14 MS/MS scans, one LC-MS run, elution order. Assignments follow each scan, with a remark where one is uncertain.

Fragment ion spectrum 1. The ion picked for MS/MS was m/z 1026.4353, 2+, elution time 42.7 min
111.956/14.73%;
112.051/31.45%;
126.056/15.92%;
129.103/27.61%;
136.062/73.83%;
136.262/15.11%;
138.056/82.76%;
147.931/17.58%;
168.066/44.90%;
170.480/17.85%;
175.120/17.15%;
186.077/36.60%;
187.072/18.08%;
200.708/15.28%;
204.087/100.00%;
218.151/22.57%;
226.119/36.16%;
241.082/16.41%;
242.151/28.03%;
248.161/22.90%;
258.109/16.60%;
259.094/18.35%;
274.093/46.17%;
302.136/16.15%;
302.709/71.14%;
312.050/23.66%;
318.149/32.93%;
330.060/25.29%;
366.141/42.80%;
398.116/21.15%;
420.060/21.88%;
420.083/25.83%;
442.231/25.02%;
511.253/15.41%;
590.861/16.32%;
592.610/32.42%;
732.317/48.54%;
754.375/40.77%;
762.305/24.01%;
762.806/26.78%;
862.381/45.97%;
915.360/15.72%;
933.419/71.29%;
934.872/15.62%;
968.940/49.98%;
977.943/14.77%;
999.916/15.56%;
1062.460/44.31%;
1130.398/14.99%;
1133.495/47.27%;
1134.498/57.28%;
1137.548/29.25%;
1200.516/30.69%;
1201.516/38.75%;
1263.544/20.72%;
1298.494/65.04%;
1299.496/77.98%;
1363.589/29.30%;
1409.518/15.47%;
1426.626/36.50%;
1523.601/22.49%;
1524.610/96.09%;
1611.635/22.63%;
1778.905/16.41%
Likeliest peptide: IAGAESPQPASGSS(ph)PSEEDR
Probability: 0.65
Not ruled out: IAGAESPQPASGS(ph)SPSEEDR, 0.15; IAGAESPQPAS(ph)GSSPSEEDR, 0.05
Labelled peaks (best match):
175.120	y1
242.151	b3
442.231	b5
511.253	b6-H2O
732.317	y6
754.375	b8
762.305	y14^2
762.806	y14^2 iso1
1130.398	y10
1200.516	y12-H3PO4
1201.516	y12-H3PO4 iso1
1298.494	y12
1299.496	y12 iso1
1409.518	y13-NH3
1523.601	y14

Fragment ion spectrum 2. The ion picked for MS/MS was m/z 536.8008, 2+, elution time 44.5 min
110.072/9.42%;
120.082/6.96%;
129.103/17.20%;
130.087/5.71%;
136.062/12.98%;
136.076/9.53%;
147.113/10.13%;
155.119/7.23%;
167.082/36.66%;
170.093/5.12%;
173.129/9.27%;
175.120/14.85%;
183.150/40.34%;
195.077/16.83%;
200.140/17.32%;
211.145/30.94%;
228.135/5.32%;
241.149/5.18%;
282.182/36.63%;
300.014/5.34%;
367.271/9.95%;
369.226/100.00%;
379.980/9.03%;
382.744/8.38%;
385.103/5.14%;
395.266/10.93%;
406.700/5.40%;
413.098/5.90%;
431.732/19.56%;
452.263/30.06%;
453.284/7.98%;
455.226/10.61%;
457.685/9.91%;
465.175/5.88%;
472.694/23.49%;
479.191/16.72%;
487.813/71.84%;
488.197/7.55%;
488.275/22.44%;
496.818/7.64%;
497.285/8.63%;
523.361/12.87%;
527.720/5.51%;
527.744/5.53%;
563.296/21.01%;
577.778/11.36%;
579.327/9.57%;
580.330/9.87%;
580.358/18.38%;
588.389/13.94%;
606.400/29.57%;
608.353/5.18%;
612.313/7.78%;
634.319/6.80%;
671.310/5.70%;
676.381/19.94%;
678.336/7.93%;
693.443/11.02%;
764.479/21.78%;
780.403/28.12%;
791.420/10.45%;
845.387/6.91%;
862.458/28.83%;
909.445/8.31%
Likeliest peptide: PLALKT(ph)PPR
Probability: 0.99
Monoisotopic mass: 1071.5842 Da | Matched intensity: 53% | Backbone bonds with an ion: 7 of 8
Labelled peaks:
175.120	y1
183.150	a2
211.145	b2
282.182	b3
367.271	a4
369.226	y3
382.744	y7-H3PO4^2
395.266	b4
431.732	y7^2
452.263	y4-H3PO4
487.813	precursor-H3PO4^2
488.275	y8^2
523.361	b5
580.358	y5-H3PO4
606.400	b6-H3PO4
678.336	y5
693.443	y6-H3PO4
764.479	y7-H3PO4
791.420	y6
862.458	y7

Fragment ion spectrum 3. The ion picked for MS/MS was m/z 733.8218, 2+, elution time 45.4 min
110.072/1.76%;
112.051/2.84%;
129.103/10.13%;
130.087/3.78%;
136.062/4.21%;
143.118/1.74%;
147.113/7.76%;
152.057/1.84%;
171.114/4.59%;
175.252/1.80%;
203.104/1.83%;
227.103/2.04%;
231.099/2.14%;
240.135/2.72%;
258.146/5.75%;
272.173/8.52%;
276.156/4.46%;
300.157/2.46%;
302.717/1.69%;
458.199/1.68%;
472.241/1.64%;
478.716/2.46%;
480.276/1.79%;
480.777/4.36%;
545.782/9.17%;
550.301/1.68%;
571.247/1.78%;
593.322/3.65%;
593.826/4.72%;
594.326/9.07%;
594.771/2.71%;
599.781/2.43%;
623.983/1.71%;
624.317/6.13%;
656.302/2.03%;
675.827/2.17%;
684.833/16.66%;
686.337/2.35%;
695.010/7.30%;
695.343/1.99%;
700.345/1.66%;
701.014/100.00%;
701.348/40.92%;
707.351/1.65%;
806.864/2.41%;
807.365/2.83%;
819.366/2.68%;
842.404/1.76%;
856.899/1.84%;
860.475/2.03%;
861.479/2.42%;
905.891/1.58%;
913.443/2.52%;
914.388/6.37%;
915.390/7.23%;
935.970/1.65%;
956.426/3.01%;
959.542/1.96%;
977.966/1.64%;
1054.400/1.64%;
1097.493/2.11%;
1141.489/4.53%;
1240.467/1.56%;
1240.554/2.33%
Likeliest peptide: AVELHYEEGS(ph)PR
Probability: 0.95
Monoisotopic mass: 1465.6239 Da | Matched intensity: 16% | Backbone bonds with an ion: 6 of 11
Labelled peaks:
110.072	immonium H
143.118	a2
171.114	b2
272.173	y2
300.157	b3
478.716	y8-H3PO4^2
550.301	b5
599.781	y10-H3PO4^2
656.302	y6-H3PO4
684.833	precursor-H3PO4^2
819.366	y7-H3PO4
842.404	b7
956.426	y8-H3PO4
1054.400	y8
1097.493	b10-H3PO4

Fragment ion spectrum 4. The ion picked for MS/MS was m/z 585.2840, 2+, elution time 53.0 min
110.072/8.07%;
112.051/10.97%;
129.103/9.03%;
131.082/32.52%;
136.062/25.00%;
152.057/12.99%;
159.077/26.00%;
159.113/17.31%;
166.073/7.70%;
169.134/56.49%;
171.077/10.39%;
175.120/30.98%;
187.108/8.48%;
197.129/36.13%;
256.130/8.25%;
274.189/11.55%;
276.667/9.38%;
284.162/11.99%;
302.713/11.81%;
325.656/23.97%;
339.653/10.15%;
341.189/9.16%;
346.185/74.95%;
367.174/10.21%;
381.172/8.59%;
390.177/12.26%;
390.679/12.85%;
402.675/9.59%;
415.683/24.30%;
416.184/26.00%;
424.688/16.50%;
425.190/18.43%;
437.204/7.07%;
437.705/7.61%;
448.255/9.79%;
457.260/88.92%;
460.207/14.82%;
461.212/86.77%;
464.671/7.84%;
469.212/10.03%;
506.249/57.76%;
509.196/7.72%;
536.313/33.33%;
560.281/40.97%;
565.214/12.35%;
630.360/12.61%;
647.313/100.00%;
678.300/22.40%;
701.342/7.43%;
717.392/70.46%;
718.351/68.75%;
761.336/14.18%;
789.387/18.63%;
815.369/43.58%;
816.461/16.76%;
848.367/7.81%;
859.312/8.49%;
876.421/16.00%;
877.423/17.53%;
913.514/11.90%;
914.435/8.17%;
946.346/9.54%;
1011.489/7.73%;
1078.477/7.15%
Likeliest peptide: SAPVSSS(ph)LSVR
Probability: 0.40
Not ruled out: SAPVSS(ph)SLSVR, 0.40; SAPVSSSLS(ph)VR, 0.15
Labelled peaks (best match):
131.082	a2
159.077	b2
175.120	y1
256.130	b3
274.189	y2
284.162	int. PVS
457.260	y9-H3PO4^2
506.249	y9^2
630.360	y6-H3PO4
717.392	y7-H3PO4
815.369	y7
816.461	y8-H3PO4
913.514	y9-H3PO4
914.435	y8
1011.489	y9

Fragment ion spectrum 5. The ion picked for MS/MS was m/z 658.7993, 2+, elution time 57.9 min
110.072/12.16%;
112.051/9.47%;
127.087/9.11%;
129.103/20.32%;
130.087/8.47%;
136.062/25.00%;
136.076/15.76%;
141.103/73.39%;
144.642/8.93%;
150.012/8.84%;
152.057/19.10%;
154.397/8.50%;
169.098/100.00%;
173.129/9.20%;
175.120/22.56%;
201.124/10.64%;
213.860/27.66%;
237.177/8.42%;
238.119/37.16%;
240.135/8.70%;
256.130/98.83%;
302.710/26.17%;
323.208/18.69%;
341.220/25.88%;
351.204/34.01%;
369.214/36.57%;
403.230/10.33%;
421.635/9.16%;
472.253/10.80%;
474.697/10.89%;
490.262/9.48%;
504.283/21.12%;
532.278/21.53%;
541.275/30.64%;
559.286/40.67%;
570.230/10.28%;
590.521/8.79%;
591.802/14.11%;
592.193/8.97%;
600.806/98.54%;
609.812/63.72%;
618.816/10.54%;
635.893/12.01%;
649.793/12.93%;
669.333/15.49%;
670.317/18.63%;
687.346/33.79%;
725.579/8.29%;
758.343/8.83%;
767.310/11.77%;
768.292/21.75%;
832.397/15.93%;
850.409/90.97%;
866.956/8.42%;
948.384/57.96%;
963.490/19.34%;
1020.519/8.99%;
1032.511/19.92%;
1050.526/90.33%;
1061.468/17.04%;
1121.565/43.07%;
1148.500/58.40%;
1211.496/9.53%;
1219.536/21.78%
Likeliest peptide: PASLYQSS(ph)IDR
Probability: 0.95
Not ruled out: PASLYQS(ph)SIDR, 0.05
Monoisotopic mass: 1315.5809 Da | Matched intensity: 68% | Backbone bonds with an ion: 8 of 10
Labelled peaks (best match):
136.076	immonium Y
141.103	a2
169.098	b2
173.129	int. SL-CO
175.120	y1
201.124	int. SL
238.119	b3-H2O
256.130	b3
341.220	a4
351.204	b4-H2O
369.214	b4
403.230	y3
472.253	y4-H3PO4
474.697	y7^2
504.283	a5
532.278	b5
559.286	y5-H3PO4
570.230	y4
609.812	precursor-H3PO4^2
649.793	precursor-H2O^2
687.346	y6-H3PO4
767.310	y6-H2O
768.292	y6-NH3
850.409	y7-H3PO4
948.384	y7
963.490	y8-H3PO4
1050.526	y9-H3PO4
1061.468	y8
1121.565	y10-H3PO4
1148.500	y9
1219.536	y10

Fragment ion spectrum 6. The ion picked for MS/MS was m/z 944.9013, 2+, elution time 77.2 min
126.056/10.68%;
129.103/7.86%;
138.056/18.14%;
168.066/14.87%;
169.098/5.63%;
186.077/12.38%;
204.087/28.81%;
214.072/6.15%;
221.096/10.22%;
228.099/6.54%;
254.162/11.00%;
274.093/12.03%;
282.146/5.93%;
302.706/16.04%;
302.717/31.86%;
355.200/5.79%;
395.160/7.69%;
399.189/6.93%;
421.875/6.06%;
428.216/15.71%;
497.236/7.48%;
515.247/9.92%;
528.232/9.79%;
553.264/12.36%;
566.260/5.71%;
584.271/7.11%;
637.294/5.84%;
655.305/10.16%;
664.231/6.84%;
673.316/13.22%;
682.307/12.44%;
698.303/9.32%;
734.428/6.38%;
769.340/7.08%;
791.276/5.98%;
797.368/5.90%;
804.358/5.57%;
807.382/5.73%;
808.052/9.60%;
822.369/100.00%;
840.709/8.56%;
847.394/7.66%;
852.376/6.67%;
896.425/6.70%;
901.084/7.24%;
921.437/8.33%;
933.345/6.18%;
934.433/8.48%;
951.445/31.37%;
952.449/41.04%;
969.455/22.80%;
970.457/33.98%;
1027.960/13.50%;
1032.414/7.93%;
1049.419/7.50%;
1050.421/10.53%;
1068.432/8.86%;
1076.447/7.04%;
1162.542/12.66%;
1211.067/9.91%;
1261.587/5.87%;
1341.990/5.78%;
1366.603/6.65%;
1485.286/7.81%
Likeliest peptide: ATPAT(ph)EESTVPTTQSSAM
Probability: 0.45
Not ruled out: AT(ph)PATEESTVPTTQSSAM, 0.25; ATPATEES(ph)TVPTTQSSAM, 0.15; another sequence or form, 0.15
Labelled peaks (best match):
221.096	y2
395.160	y4
428.216	int. PTTQ
515.247	int. PTTQS
553.264	b6-H3PO4
682.307	b7-H3PO4
769.340	b8-H3PO4
804.358	y8-H2O
822.369	y8
921.437	y9
969.455	b10-H3PO4
1049.419	b10-H2O

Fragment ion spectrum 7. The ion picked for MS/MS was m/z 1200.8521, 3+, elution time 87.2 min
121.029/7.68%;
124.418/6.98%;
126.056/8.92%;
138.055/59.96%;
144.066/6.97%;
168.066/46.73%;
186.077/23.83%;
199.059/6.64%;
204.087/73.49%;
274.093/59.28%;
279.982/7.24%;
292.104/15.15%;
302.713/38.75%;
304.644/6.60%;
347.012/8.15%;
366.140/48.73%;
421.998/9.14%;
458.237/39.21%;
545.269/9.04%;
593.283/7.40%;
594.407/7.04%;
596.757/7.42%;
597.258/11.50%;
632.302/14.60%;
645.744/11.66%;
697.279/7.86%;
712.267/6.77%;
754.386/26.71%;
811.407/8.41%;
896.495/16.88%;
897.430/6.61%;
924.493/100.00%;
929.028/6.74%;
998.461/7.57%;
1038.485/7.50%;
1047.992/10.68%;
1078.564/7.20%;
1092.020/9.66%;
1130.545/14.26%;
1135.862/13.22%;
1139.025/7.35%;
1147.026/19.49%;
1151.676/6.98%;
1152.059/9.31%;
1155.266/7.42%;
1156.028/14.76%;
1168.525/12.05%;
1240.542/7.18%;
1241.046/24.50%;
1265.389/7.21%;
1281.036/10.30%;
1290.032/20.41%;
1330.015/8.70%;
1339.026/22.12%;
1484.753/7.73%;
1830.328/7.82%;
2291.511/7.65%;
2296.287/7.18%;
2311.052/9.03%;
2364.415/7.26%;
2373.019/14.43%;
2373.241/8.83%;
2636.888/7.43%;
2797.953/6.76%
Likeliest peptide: SAGRPDAVGLPGPGGSEDTAS(ph)DVS(ph)EPSGSAVSSPGER via the M+1 peak
Probability: 0.30
Not ruled out: SAGRPDAVGLPGPGGS(ph)EDTASDVS(ph)EPSGSAVSSPGER via the M+1 peak, 0.25; SAGRPDAVGLPGPGGSEDT(ph)ASDVS(ph)EPSGSAVSSPGER via the M+1 peak, 0.15; SAGRPDAVGLPGPGGSEDTASDVSEPS(ph)GS(ph)AVSSPGER via the M+1 peak, 0.05; another sequence or form, 0.25
Labelled peaks (best match):
458.237	y4
545.269	y5
632.302	y6
754.386	b8
811.407	b9
896.495	a10
924.493	b10
1038.485	b23-H3PO4^2
1078.564	b12
1130.545	y12
1330.015	y27-NH3^2

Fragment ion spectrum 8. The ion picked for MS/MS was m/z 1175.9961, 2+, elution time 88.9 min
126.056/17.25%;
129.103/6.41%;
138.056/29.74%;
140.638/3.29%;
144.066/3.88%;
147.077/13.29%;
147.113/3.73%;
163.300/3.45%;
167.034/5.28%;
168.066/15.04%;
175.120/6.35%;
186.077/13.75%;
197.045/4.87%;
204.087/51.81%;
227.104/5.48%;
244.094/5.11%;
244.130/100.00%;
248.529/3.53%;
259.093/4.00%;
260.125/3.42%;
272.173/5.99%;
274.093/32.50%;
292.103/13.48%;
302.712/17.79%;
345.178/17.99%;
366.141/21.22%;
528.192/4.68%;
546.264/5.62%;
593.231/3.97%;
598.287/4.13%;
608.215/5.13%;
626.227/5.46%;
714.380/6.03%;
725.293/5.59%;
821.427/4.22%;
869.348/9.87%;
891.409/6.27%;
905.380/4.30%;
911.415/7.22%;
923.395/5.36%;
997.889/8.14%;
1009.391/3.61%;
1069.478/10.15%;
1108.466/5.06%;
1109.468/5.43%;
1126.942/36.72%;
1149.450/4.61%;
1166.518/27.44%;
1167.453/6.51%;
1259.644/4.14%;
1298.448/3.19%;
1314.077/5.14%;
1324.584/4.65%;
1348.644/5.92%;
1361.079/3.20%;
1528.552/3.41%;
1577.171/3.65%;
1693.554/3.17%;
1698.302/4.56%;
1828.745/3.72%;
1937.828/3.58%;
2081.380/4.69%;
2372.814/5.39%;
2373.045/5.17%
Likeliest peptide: TASISSS(ph)PSEGTPTVGSYGC(cam)TPQ
Probability: 0.50
Not ruled out: TASISS(ph)SPSEGTPTVGSYGC(cam)TPQ, 0.15; TASIS(ph)SSPSEGTPTVGSYGC(cam)TPQ, 0.10; TASISSSPS(ph)EGTPTVGSYGC(cam)TPQ, 0.10
Labelled peaks (best match):
147.077	y1
227.104	y2-NH3
244.130	y2
260.125	b3
345.178	y3
725.293	y6
869.348	y8
1009.391	b10-H2O
1166.518	y11
1167.453	b12-H2O
1324.584	y13

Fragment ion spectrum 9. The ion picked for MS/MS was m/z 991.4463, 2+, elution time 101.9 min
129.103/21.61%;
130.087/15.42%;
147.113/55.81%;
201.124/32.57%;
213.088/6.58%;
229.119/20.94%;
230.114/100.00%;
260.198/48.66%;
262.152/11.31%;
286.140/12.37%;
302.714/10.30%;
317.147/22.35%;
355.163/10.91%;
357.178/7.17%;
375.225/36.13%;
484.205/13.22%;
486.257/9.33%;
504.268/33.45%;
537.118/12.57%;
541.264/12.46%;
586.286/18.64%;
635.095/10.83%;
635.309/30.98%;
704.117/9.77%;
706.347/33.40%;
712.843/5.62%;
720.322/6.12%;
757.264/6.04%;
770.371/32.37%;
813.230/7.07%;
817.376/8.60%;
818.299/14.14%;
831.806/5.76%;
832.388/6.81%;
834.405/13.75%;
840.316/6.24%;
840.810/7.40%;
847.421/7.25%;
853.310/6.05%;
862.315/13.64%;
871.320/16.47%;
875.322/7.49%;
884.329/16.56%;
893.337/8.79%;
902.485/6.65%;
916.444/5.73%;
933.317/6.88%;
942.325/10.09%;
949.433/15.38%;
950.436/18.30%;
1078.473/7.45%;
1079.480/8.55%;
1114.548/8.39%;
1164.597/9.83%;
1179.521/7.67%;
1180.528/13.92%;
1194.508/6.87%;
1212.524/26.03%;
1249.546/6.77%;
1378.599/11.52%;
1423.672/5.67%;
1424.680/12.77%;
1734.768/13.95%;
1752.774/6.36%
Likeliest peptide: T(ph)PSPPEEPSPLPSPTASPN
Probability: 0.40
Not ruled out: TPS(ph)PPEEPSPLPSPTASPN, 0.25; TPSPPEEPS(ph)PLPSPTASPN, 0.20
Labelled peaks (best match):
213.088	y2-NH3
230.114	y2
286.140	int. SPT
317.147	y3
357.178	int. SPTA
541.264	int. PSPTAS
586.286	y6
720.322	b7-H3PO4
770.371	y8
817.376	b8-H3PO4
818.299	b7
1114.548	b11-H3PO4
1164.597	y12
1194.508	b11-H2O
1212.524	b11
1378.599	b13-H2O
1734.768	b17-H2O
1752.774	b17

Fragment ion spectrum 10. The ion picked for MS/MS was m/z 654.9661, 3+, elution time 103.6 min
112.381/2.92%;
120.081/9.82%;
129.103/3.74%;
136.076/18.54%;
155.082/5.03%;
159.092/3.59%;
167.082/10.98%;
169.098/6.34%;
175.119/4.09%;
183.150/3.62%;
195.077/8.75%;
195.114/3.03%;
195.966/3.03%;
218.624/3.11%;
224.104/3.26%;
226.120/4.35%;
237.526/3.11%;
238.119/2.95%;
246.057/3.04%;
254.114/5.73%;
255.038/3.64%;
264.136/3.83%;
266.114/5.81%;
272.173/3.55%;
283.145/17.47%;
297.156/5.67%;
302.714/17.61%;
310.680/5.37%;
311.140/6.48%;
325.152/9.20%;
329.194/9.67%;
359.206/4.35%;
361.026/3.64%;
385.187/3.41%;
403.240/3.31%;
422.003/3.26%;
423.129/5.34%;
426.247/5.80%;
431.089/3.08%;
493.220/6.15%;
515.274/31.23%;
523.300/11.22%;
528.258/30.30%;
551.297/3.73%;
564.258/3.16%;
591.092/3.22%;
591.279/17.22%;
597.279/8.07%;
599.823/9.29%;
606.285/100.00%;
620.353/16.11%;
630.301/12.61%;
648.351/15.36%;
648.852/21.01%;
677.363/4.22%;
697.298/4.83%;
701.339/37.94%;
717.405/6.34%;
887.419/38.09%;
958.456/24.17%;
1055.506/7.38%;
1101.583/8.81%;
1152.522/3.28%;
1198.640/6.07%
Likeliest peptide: YFDSGPPPAFS(ph)PPPPPGR
Probability: 0.95
Monoisotopic mass: 1961.8713 Da | Matched intensity: 30% | Backbone bonds with an ion: 7 of 17
Labelled peaks:
120.081	immonium F
136.076	immonium Y
175.119	y1
283.145	a2
310.680	y6^2
311.140	b2
329.194	y3
359.206	y7^2
426.247	y4
523.300	y5
551.297	y11-H3PO4^2
591.279	y11-H2O^2
599.823	y12-H3PO4^2
620.353	y6
648.351	y13-H3PO4^2
648.852	y13-H3PO4^2 iso1
717.405	y7
1101.583	y11-H3PO4
1198.640	y12-H3PO4

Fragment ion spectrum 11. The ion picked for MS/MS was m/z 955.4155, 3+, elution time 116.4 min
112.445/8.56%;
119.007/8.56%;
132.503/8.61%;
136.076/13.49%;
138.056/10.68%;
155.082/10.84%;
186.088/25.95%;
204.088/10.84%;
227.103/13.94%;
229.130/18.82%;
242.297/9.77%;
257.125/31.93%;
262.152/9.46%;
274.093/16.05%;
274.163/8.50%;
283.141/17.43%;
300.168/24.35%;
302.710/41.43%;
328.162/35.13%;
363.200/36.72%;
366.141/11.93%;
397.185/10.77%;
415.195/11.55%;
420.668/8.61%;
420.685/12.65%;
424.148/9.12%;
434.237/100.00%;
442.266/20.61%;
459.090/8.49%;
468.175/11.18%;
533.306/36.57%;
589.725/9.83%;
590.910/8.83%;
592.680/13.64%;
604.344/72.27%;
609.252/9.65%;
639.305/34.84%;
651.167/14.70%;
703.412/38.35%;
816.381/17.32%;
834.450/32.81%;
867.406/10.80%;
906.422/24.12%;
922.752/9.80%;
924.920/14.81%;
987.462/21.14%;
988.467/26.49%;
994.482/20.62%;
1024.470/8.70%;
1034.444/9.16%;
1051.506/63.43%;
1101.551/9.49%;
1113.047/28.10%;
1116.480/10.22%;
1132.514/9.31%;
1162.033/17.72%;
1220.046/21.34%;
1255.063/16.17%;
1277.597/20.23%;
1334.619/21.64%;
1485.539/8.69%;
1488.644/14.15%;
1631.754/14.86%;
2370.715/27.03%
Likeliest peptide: GAGAASS(ph)TDSLDTLSN(deam)GPEGC(cam)MVAVATSR via the M+1 peak
Probability: 0.75
Not ruled out: GAGAASSTDS(ph)LDTLSNGPEGC(cam)MVAVATSR via the M+2 peak, 0.05; another sequence or form, 0.20
Labelled peaks (best match):
155.082	int. GP
186.088	b3
227.103	int. PE
229.130	a4
257.125	b4
262.152	y2
300.168	a5
328.162	b5
363.200	y3
397.185	b6-H2O
415.195	b6
434.237	y4
533.306	y5
604.344	y6
639.305	y12^2
703.412	y7
816.381	y16-H2O^2
834.450	y8
867.406	y17-NH3^2
924.920	y18-NH3^2
994.482	y9
1024.470	y20-H2O^2
1051.506	y10
1116.480	b13-H3PO4
1132.514	y22-H2O^2
1255.063	y25-H3PO4^2
1277.597	y12
1334.619	y13
1488.644	b17-H3PO4
1631.754	y16-H2O

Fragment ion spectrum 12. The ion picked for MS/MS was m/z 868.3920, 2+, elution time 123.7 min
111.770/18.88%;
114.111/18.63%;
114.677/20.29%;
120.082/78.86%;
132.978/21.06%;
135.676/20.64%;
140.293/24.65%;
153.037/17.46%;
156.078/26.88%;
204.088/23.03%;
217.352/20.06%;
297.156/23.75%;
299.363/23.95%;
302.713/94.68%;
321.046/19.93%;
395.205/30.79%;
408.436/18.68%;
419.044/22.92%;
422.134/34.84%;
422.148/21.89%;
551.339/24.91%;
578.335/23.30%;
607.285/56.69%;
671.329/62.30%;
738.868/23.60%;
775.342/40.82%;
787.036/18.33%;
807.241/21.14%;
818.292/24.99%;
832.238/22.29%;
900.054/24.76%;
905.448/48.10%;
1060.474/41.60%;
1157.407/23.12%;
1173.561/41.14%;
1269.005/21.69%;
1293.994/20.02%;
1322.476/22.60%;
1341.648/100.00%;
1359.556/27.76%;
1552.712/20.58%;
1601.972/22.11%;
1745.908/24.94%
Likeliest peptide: S(ph)LNPALDGLTC(cam)GLTSH
Probability: 0.90
Monoisotopic mass: 1734.7648 Da | Matched intensity: 27% | Backbone bonds with an ion: 5 of 15
Labelled peaks:
156.078	y1
297.156	b3-H3PO4
578.335	b6-H3PO4
671.329	y13^2
775.342	y7
1060.474	y10
1173.561	y11
1341.648	y13

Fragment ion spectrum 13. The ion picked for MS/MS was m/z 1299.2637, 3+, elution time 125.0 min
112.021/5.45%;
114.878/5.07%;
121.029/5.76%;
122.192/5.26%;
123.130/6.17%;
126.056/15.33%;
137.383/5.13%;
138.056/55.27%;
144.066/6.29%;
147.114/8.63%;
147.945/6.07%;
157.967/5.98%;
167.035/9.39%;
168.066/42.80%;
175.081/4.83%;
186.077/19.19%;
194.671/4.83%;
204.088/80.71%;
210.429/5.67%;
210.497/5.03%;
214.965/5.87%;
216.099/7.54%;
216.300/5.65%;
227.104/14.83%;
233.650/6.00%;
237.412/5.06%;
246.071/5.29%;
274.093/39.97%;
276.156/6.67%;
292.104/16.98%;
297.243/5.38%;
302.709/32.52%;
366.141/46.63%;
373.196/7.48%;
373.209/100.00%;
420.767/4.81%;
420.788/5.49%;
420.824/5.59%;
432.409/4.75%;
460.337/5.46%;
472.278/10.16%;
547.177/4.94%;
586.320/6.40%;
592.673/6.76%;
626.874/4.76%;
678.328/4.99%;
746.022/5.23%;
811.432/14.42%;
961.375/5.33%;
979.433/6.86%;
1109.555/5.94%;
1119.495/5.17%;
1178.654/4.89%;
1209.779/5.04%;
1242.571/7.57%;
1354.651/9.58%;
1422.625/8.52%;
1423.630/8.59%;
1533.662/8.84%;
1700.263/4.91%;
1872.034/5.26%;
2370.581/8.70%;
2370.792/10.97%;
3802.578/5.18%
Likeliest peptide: QQGLEDAEQELLSDDASSVSQIQSQTQS(ph)PQNVPEK via the M+2 peak
Probability: 0.80
Not ruled out: QQGLEDAEQELLSDDASSVSQIQSQT(ph)QSPQNVPEK via the M+2 peak, 0.10
Labelled peaks (best match):
147.114	y1
276.156	y2
373.209	y3
472.278	y4
586.320	y5
811.432	y7
1109.555	y10-H3PO4
1354.651	b12
1422.625	y12
1423.630	y12 iso1
1533.662	y13-NH3

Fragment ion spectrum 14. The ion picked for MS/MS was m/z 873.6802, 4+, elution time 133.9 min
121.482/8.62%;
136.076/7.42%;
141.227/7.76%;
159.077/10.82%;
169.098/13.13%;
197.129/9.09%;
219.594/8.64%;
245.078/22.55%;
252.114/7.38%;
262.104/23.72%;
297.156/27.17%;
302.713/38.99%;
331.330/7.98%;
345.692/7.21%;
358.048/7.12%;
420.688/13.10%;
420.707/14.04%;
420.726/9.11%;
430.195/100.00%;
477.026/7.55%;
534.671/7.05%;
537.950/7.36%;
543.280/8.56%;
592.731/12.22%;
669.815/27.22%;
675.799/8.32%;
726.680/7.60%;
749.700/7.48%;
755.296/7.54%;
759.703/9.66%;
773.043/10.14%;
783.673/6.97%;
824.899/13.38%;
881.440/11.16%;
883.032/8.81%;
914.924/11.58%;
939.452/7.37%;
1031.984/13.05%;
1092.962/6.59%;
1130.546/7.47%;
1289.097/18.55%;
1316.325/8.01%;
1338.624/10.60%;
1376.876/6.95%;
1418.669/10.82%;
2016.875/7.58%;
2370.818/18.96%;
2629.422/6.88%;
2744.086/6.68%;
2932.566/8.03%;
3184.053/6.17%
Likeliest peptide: VPPPRS(ph)PQAQEAPVNIDEGLTGC(cam)TIQLLPAQD
Probability: 0.90
Monoisotopic mass: 3490.6804 Da | Matched intensity: 51% | Backbone bonds with an ion: 10 of 31
Labelled peaks:
159.077	int. TG
169.098	int. AP
197.129	b2
245.078	y2-NH3
262.104	y2
297.156	int. PQA
430.195	y4
543.280	y5
669.815	b12^2
824.899	b15^2
881.440	b16^2
939.452	b8
1031.984	b19^2
1130.546	b21-NH3^2
1289.097	b24-H2O^2
1338.624	b12
1418.669	b26^2

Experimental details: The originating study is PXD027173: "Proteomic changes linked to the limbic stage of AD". The sample comes from Homo sapiens. Postmortem brain regions affected in the limbic stage of Alzheimer's disease (Braak III-IV) were compared with control brains by global proteomics, acetylation stoichiometry and phosphoproteomics. The regions are total hippocampus, CA1, entorhinal cortex and perirhinal cortex. Only 7 runs are deposited here, all from Alzheimer's disease tissue, mostly phosphoproteome runs. The sample: material: brain tissue, perirhinal cortex; clinical group: Alzheimer's disease (Braak stage III-IV); extract: Fe(III)-IMAC phosphopeptide enrichment. Protease used: trypsin. Spectra were acquired by HCD fragmentation; the instrument was Q Exactive HF.